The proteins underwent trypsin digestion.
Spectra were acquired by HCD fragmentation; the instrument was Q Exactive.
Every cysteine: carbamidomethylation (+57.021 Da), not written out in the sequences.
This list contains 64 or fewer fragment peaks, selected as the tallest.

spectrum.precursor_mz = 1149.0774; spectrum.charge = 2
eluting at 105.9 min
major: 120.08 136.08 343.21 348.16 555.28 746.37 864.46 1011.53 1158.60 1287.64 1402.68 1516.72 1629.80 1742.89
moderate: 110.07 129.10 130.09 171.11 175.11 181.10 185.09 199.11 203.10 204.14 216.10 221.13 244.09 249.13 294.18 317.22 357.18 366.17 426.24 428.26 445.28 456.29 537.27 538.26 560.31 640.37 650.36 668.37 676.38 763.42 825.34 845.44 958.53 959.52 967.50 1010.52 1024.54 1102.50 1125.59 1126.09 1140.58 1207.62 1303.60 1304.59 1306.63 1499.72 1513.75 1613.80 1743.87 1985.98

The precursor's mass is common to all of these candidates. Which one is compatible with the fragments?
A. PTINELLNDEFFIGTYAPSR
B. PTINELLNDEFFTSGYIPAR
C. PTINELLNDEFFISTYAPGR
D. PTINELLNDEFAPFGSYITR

Choice B (PTINELLNDEFFTSGYIPAR).

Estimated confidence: 0.99
Assignments:
343.21: y3
456.29: y4
676.38: y6
763.42: y7
864.46: y8
1011.53: y9
1158.60: y10
1287.64: y11
1402.68: y12
1516.72: y13
1629.80: y14
1742.89: y15
1985.98: y17
199.11: b2
426.24: b4
555.28: b5
668.37: b6
1010.52: b9
181.10: b2-H2O
294.18: b3-H2O
537.27: b5-H2O
538.26: b5-NH3
650.36: b6-H2O
171.11: a2
640.37: a6
1140.58: prec-NH3^2+
216.10: int(NE-CO)
221.13: int(FT-CO)
244.09: int(NE)
249.13: int(FT)
357.18: int(INE)
120.08: Imm-F
136.08: Imm-Y